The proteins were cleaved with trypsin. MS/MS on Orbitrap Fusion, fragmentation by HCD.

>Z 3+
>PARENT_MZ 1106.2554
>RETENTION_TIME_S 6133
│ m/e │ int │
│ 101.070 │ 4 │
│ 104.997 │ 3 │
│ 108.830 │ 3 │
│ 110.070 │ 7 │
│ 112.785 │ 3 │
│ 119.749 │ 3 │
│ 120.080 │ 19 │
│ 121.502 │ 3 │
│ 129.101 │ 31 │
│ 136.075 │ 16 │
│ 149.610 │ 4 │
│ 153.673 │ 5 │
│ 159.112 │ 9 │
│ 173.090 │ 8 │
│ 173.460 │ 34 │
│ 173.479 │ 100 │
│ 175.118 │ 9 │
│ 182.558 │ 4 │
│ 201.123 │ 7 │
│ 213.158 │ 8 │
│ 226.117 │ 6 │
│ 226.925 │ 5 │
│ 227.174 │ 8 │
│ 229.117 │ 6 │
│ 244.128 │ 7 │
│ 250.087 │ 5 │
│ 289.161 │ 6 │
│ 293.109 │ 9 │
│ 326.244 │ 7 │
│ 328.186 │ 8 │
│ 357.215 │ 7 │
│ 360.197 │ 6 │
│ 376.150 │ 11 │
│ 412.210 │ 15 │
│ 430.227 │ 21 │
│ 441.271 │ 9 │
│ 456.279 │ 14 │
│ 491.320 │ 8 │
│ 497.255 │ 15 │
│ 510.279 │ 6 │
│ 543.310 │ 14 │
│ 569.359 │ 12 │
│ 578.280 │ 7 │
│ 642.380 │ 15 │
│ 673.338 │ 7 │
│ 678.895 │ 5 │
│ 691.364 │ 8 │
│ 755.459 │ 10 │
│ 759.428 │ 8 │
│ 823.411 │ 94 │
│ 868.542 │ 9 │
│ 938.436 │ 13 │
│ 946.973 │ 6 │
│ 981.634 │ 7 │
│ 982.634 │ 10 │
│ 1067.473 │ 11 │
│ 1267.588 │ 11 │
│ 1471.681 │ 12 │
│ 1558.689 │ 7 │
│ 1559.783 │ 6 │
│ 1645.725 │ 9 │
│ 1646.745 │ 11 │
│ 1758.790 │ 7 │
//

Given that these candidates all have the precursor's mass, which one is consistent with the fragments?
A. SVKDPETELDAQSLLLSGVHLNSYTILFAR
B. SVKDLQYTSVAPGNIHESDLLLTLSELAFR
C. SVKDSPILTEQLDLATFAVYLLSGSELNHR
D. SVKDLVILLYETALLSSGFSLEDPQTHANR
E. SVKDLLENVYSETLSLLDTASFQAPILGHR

D, namely SVKDLVILLYETALLSSGFSLEDPQTHANR.

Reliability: 0.99
Identified fragments:
175.118	y1
289.161	y2
360.197	y3
497.255	y4
823.411	y7
412.210	y7^2+
938.436	y8
1067.473	y9
1267.588	y11
1471.681	y13
1645.725	y15
430.227	b4
543.310	b5
642.380	b6
755.459	b7
868.542	b8
981.634	b9
491.320	b9^2+
678.895	b12-H2O^2+
159.112	a2
173.090	internal-TA
201.123	internal-LS
213.158	internal-LV
226.117	internal-PQ
227.174	internal-IL
229.117	internal-DL
244.128	internal-KD
293.109	internal-YE
326.244	internal-LVI
328.186	internal-DLV
456.279	internal-VKDL
101.070	immonium Q
110.070	immonium H
120.080	immonium F
136.075	immonium Y